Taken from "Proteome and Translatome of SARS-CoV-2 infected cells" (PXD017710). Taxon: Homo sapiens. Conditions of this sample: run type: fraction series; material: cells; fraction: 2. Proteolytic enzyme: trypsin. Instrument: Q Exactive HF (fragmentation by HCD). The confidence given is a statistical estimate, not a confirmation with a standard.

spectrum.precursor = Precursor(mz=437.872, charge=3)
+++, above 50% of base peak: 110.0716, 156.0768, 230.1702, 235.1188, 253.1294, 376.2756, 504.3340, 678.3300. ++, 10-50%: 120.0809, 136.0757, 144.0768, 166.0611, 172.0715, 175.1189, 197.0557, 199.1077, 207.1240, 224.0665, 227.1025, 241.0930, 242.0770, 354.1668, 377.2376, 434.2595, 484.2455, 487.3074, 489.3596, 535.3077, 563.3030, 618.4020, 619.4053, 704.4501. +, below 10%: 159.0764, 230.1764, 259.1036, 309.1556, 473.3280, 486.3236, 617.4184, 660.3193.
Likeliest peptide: [TMT6plex]-FGEDM[Oxidation]PHPH
Conf.: firm
PTMs: a TMT 6/10/11-plex tag on the N-terminus and oxidation on M5; Formula: C55[13C]4H83N14[15N]O17S; Intensity explained: 48%; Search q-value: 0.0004; Source protein: Protein deacetylase HDAC6 (HDAC6, Q9UBN7); Species: Homo sapiens; Residues whose order the peaks leave open: M5-H7
Annotation:
y2-H2O	235.1188
imm H	110.0716
intact tag	230.1702
y2	253.1294
y1	156.0768
b4	678.3300
b3	563.3030
b2	434.2595
a3	535.3077
b1	377.2376
imm F	120.0809
b4-H2O	660.3193